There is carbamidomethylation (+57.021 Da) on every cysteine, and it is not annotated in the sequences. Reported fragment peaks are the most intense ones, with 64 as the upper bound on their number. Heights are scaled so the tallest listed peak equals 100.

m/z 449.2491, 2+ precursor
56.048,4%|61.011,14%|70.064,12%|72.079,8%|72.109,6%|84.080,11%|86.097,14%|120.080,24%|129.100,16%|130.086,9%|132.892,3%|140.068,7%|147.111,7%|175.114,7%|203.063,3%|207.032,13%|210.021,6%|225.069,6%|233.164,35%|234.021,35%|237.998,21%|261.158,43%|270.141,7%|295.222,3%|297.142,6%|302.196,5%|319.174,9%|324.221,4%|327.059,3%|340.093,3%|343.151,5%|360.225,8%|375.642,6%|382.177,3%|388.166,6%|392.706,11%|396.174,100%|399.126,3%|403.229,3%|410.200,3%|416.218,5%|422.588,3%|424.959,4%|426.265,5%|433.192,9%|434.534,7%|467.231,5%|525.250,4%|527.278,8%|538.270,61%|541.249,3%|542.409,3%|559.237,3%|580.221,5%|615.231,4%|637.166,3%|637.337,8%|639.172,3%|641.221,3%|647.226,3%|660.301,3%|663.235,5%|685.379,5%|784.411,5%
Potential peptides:
  LFVPEHR (prob. 0.75)
Measured neutral mass: 896.484 Da
Peaks accounted for: y4 = 538.270 | b2 = 261.158 | a2 = 233.164 | imm. F = 120.080 | imm. L/I = 86.097 | imm. P = 70.064 | y6^2 = 392.706 | y5^2 = 319.174 | b3 = 360.225 | y5 = 637.337 | imm. V = 72.079 | y6 = 784.411

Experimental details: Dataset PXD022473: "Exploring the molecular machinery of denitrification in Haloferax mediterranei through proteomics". The sample was obtained from Haloferax mediterranei ATCC 33500. Sample conditions: strain: R-4 (ATCC 33500); material: membrane fraction (detergent micelles); genotype: wild type; treatment: anaerobic with 50 mM nitrate (denitrifying); time: 6 days anaerobic incubation; medium: 20% salt water with 0.5% yeast extract; extract: Triton X-100 solubilised membrane proteins; method: reversed-phase peptide LC, positive ESI QTOF, Auto MS/MS. Digestion of the proteins employed trypsin. Fragment ions were generated by CID.